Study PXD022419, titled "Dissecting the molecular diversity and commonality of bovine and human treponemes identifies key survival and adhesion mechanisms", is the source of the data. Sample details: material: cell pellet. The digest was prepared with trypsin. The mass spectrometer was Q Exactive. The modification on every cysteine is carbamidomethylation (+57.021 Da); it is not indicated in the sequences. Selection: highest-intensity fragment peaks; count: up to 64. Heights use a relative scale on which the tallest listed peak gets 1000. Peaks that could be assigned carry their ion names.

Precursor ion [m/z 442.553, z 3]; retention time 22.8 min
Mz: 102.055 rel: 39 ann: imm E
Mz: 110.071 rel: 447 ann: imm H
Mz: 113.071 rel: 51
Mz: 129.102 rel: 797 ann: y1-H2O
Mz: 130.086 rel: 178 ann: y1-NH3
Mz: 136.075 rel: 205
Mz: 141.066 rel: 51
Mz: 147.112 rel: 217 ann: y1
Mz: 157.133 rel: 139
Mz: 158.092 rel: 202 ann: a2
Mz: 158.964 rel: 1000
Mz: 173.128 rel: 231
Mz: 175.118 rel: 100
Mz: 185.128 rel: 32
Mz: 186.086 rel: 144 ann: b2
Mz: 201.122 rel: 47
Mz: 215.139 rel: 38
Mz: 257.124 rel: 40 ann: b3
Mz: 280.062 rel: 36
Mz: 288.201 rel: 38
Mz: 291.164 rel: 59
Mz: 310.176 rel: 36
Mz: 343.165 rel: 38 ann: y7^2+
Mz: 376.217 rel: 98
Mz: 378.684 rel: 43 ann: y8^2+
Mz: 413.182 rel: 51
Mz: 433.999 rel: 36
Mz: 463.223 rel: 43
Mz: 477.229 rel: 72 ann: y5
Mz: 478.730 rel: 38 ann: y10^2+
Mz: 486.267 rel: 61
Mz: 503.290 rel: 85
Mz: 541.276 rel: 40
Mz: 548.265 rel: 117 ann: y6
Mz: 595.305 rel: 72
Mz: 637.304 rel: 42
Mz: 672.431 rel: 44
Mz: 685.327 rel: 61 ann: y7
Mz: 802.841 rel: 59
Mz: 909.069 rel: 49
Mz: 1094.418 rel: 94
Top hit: NAAIEAAHAGDTGK
Estimated confidence: confident
Modifications: none
Monoisotopic mass: 1324.6371 Da
Matched intensity: 46%
Cleavages seen: 8 of 13
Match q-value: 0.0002
Stretches of unproven order: N1-A2, E5-A6, G10-G13